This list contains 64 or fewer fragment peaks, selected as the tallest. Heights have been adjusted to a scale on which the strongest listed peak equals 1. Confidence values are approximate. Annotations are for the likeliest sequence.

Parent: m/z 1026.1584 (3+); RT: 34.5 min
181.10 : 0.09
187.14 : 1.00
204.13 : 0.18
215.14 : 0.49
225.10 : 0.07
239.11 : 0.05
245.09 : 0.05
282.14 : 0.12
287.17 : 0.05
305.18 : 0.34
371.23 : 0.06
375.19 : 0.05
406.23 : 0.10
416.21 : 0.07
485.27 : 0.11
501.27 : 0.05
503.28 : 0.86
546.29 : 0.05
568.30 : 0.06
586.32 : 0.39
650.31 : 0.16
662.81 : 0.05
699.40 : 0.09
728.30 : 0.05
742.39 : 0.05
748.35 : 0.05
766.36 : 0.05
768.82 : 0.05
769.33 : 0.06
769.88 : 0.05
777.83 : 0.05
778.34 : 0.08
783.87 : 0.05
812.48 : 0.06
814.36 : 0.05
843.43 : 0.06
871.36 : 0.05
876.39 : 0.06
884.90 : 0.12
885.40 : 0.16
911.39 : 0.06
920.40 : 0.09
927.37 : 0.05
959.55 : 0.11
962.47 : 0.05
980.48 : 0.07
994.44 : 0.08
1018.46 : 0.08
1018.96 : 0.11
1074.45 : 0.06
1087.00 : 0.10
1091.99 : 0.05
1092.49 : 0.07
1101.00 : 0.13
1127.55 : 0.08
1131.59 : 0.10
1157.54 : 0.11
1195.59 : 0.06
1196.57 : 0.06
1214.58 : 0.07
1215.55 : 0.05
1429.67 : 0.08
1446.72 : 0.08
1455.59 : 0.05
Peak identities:
  187.14 a2
  204.13 y2
  215.14 b2
  225.10 internal SH
  239.11 internal HT
  245.09 internal M[Oxidation]P
  287.17 y3-H2O
  305.18 y3
  371.23 b4
  406.23 y4
  485.27 y5-H2O
  503.28 y5
  586.32 y6-CH4SO
  650.31 y6
  699.40 y7-CH4SO
  742.39 b7
  783.87 b15++
  812.48 y8-CH4SO
  843.43 b8
  884.90 b17++
  885.40 b17++ M+1
  959.55 y9-CH4SO
  962.47 b9-H2O
  980.48 b9
  1018.46 b20-H2O++
  1018.96 b20-H2O++ M+1
  1091.99 b21-H2O++
  1092.49 b21-H2O++ M+1
  1101.00 b21++
  1127.55 b10
  1131.59 y11-CH4SO
  1157.54 b22++
  1195.59 y11
  1196.57 b11-H2O
  1214.58 b11
  1429.67 b14
Assignment: TIVGFSHTHFSGTGHSDLGDFLIM[Oxidation]PTTGK (99%)
Modifications: oxidation on M24 | Molecular formula: C137H206N36O43S | Monoisotopic mass: 3075.4760 Da | Error: -7.4 ppm | Backbone bonds with an ion: 18 of 28 | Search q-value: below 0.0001 | Source protein: Glycoside hydrolase family 92 (Fjoh_2358, A5FHD9) | Residues: 96-124 | Residues whose order the peaks leave open: T1-I2, V3-G4, F5-H7, G12-G14, S16-D17, G19-F21, G28-K29

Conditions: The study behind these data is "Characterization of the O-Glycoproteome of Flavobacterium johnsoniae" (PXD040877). The sample originates from Flavobacterium johnsoniae UW101. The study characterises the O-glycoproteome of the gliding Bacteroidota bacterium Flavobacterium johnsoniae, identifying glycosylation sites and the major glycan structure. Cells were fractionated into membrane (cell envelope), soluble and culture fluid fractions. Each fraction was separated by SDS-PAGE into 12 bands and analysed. The sample: strain: UW101; material: soluble fraction; extract: SDS-PAGE gel bands, trypsin digest. The protein sample was treated with trypsin for digestion. The mass spectrometer used for acquisition was Orbitrap Fusion Lumos.